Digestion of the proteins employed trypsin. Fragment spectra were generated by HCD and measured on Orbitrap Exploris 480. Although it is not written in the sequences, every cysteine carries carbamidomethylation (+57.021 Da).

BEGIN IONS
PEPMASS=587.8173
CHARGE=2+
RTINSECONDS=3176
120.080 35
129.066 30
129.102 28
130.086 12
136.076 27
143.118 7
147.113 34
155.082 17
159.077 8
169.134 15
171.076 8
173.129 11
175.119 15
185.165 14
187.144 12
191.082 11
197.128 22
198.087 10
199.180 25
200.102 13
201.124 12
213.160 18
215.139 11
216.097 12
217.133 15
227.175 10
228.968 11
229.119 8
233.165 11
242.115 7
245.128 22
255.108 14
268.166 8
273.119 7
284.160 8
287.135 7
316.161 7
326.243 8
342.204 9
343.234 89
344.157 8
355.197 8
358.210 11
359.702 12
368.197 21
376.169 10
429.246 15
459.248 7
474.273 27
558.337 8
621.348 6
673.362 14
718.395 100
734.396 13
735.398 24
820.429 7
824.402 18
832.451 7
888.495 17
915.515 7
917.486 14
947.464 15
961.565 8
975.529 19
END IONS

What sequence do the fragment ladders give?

A neutral mass of 1173.620 Da follows from the precursor at m/z 587.8173 with charge 2+.

From the C-terminus, the y series, with water plus one proton (19.018) as its origin:
y1 147.113: +128.095 = K
y3 343.234: +196.121 = a gap (could be P + V, in either order)
y4 474.273: +131.039 = M
y5 621.348: +147.075 = F
y6 718.395: +97.047 = P
y8 888.495: +170.100 = a gap (could be A + V, or G + L/I, in either order)
y9 975.529: +87.034 = S
From the last y ion to the whole peptide (MH+): 199.10 = a gap (could be A + Q, in either order)

b series read N-terminus first; origin at a proton (1.007):
b 129.066: +128.059 = a gap (could be Q, or A + G, in either order)
b 200.102: +71.036 = A
b 287.135: +87.033 = S
b 344.157: +57.022 = G

Joining the ladders at b 344.157 and y 718.395: 113.08 = L/I

Together the steps give [128.059 Da]ASGLPFM[196.121 Da]K, with each open stretch written as its mass. Any L could be I.

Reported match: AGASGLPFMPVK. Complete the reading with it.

- AG: calculated 128.059, observed 128.059
- PV: calculated 196.121, observed 196.121
Whole peptide: calculated 1173.622 Da, measured 1173.620.

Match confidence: secure, 99%
Assignments: imm F 120.080; b2 129.066; y1-H2O 129.102; y1-NH3 130.086; y1 147.113; internal GAS-H2O 198.087; b3 200.102; internal GAS 216.097; internal GLP 268.166; internal GASG 273.119; b4 287.135; a5 316.161; y3 343.234; b5 344.157; internal SGLP 355.197; internal LPF 358.210; y6 2+ 359.702; internal PFM 376.169; y4 474.273; y5 621.348; y6 718.395; y8 888.495; y9 975.529